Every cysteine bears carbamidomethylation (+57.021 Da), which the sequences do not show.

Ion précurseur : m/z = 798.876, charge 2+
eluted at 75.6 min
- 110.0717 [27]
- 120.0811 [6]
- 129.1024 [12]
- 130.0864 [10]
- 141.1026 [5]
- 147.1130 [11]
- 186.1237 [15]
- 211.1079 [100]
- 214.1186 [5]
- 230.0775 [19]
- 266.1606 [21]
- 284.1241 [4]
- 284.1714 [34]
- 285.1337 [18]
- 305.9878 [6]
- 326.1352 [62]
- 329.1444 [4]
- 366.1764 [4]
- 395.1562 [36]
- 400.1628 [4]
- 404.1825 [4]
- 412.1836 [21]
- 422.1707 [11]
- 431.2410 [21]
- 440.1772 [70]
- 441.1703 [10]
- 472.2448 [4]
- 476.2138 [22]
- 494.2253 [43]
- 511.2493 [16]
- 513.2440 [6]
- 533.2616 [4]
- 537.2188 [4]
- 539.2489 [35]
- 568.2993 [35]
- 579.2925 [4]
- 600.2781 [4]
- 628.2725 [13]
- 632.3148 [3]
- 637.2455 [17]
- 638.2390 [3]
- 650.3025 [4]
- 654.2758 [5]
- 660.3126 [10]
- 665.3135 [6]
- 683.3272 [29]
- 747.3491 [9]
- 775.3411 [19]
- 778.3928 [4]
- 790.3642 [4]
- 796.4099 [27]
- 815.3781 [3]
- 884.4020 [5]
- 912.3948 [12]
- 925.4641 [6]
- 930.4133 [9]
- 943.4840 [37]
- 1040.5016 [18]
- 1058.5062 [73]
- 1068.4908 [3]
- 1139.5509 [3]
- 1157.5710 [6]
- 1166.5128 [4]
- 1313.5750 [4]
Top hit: IN[-17.0265]DNVDFLDHFHK
Match confidence: more likely than not, 75%
Other contenders: anything else, less likely, 25%
Marked peaks:
* 110.0717 = immonium H
* 120.0811 = immonium F
* 129.1024 = y1-H2O
* 130.0864 = y1-NH3
* 147.1130 = y1
* 186.1237 = int NV-CO
* 211.1079 = b2
* 214.1186 = int NV
* 230.0775 = int DN
* 266.1606 = y2-H2O
* 284.1714 = y2
* 285.1337 = int HF
* 326.1352 = b3
* 329.1444 = int DNV
* 366.1764 = int LDH
* 400.1628 = int DHF
* 412.1836 = a4
* 422.1707 = b4-H2O
* 431.2410 = y3
* 440.1772 = b4
* 472.2448 = y7++
* 476.2138 = int NVDF
* 511.2493 = a5
* 513.2440 = int FLDH
* 537.2188 = int DHFH
* 539.2489 = b5
* 568.2993 = y4
* 579.2925 = y9++
* 637.2455 = b6-NH3
* 654.2758 = b6
* 665.3135 = y5-H2O
* 683.3272 = y5
* 778.3928 = y6-H2O
* 790.3642 = prec-NH3++
* 796.4099 = y6
* 925.4641 = y7-H2O
* 943.4840 = y7
* 1040.5016 = y8-H2O
* 1058.5062 = y8
* 1139.5509 = y9-H2O
* 1157.5710 = y9
* 1166.5128 = b10
* 1313.5750 = b11

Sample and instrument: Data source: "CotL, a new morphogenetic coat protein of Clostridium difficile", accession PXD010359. Sample species: Clostridioides difficile 630. Recorded for this sample: strain: 630; material: spores; extract: total spore proteins, urea 8 M. The proteins had been digested by trypsin. The mass spectrometer used was Q Exactive HF, with HCD as the fragmentation method.